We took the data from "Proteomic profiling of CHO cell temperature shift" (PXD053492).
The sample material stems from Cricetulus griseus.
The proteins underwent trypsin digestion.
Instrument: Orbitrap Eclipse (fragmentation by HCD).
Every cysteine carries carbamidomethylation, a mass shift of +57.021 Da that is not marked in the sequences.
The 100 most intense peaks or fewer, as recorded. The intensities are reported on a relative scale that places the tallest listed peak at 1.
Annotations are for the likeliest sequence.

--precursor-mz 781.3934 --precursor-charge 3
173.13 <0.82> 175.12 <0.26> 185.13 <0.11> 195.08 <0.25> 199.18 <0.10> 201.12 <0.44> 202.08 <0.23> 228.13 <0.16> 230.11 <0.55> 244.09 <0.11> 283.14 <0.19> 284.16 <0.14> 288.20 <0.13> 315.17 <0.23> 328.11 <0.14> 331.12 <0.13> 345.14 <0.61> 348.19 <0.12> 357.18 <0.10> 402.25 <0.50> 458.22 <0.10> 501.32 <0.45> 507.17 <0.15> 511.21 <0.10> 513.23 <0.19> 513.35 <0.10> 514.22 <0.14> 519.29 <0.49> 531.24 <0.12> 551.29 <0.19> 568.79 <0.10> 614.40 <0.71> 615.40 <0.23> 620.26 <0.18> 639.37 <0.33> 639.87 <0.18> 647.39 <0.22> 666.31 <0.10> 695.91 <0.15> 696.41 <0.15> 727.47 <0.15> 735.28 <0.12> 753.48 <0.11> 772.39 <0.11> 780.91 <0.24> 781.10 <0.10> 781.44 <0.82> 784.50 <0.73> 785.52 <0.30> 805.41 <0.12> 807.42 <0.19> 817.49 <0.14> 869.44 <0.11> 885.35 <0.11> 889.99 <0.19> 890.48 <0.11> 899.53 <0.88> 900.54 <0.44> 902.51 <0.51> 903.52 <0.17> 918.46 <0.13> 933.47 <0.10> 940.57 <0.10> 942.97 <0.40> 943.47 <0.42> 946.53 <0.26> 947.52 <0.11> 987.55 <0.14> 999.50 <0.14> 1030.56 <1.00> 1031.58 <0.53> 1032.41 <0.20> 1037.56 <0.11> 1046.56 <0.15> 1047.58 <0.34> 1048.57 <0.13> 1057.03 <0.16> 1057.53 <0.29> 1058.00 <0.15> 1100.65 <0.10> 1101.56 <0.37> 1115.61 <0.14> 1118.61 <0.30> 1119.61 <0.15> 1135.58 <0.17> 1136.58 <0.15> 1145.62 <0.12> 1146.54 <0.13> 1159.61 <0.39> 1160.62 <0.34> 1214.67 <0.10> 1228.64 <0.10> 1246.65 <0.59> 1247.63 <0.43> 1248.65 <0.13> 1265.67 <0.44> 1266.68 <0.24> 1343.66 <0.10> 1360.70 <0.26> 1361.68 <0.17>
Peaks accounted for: y9-NH3 (1030.56); b3 (345.14); b2 (230.11); y4 (519.29); y16^2 iso1 (943.47); y16^2 (942.97); y9 (1047.58); y10 (1118.61); y18^2 iso1 (1057.53); y8 (946.53); y5 (647.39); y18^2 (1057.03); y10 iso1 (1119.61); int. FEDD (507.17); b3-NH3 (328.11); y7 (817.49); y15^2 (869.44); int. QDI (357.18); b4 (458.22)
Call: TQDIFEDDIFATEAVKPFQK
Assignment confidence: fairly high, 90%
Monoisotopic mass: 2341.1478 Da
Precursor mass error: +4.5 ppm
Matched intensity: 24%
Bonds covered: 10 of 19
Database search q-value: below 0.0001
Source protein: WASH complex subunit 2 (Washc2, Q91Y25)
Residues the ladder does not order: T1-Q2, E6-F10, A14-V15, P17-K20
Probable co-eluting peptide: SLNSEMDGILVNLR (2+, m/z 780.90): y1 (175.12); b2 (201.12); y2 (288.20); b3 (315.17); y4 (501.32); b5 (531.24); y5 (614.40); y7 (784.50); y8 (899.53); y10 (1159.61); y11 (1246.65)